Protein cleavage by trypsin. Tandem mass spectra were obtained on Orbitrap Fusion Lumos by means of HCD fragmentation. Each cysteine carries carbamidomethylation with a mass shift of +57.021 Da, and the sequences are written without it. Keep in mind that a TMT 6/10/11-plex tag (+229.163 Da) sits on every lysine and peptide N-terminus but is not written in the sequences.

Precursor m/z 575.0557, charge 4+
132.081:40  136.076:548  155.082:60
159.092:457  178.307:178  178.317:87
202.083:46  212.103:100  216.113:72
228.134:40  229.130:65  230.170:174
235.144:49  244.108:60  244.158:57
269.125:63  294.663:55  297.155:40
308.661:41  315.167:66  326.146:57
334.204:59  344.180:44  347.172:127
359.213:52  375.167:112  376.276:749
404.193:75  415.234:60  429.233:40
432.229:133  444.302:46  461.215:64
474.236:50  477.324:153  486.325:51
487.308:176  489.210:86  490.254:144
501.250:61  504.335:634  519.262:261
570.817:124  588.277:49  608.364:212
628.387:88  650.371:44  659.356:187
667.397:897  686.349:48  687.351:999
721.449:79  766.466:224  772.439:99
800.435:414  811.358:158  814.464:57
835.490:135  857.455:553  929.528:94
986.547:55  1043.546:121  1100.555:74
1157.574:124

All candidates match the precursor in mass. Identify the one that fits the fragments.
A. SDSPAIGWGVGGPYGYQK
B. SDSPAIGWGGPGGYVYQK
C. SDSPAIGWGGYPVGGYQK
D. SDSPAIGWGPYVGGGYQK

SDSPAIGWGGPGGYVYQK (B). Matching the b and y ions to the spectrum gives 11 for A, 15 for B, 13 for C and 11 for D.

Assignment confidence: very high, 99%
Fragment ions:
mz,ion
136.076,immonium Y
155.082,GP internal
159.092,immonium W
212.103,GGP internal
216.113,GW-CO internal
230.170,cleaved tag
244.108,GW internal
244.158,y2-NH3^2+
269.125,GGPG internal
334.204,y3^2+
375.167,PGGY internal
376.276,y1
432.229,b2
474.236,PGGYV internal
486.325,y2-H2O
487.308,y2-NH3
501.250,b3-H2O
504.335,y2
519.262,b3
570.817,y8^2+
650.371,y3-NH3
659.356,a5
667.397,y3
687.351,b5
766.466,y4
772.439,a6
800.435,b6
857.455,b7
929.528,y5
986.547,y6
1100.555,b9
1157.574,b10